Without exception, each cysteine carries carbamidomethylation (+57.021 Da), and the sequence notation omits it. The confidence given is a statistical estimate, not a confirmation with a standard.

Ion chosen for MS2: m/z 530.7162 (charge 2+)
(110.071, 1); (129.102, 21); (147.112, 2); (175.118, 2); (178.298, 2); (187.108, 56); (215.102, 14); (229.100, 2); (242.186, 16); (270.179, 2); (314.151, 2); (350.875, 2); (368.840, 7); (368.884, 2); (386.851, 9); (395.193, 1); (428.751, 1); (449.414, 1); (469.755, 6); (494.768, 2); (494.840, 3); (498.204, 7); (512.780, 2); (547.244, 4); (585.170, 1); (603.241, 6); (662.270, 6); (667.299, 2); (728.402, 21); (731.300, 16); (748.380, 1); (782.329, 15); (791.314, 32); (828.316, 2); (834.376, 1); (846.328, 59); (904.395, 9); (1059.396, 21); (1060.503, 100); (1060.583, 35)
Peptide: no confident match

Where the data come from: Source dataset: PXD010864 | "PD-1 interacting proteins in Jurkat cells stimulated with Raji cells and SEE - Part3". Sample source (organism): Homo sapiens. Sample conditions: strain: Jurkat T cells with Raji B cells; material: cell lysate; extract: Strep-Tactin affinity purification of PD-1 complexes. The proteins had been digested by trypsin. Instrument for these spectra: Orbitrap Fusion Lumos. Note that fragments of known charge are reported as if singly charged.